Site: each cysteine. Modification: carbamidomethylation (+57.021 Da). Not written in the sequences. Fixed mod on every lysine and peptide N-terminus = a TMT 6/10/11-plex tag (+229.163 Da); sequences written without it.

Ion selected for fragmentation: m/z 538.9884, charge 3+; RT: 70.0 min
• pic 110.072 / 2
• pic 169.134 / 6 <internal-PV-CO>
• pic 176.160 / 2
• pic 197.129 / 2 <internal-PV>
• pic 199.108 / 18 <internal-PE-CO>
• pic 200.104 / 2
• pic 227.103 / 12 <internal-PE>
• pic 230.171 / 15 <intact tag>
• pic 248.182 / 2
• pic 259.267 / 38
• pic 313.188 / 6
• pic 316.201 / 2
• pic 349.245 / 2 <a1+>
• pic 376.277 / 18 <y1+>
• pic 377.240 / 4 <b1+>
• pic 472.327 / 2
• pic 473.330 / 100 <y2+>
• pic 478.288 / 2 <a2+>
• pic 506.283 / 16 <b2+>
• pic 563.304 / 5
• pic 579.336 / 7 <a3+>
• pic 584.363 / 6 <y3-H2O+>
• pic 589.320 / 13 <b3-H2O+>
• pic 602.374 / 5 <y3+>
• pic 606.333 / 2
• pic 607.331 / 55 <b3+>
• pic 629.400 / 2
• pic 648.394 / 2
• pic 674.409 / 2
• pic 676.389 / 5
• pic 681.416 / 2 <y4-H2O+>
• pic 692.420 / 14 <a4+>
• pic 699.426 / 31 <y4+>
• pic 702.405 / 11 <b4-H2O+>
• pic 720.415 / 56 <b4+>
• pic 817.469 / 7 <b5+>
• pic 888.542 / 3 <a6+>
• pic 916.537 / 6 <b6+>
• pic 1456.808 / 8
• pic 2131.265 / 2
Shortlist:
* FETIPVPEPK (99%)
PTMs: only the fixed ones; Chemical formula: C71[13C]8H125N13[15N]2O20; Explained intensity: 83%; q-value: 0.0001; Organism: Bacillus subtilis; Order not shown by the fragments: none

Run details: Sample source (organism): Bacillus subtilis PY79. Sample details: strain: PY79; material: mature spores; extract: high pH reversed-phase peptide fraction; fraction: 5. Protease used: trypsin. Run on Orbitrap Fusion.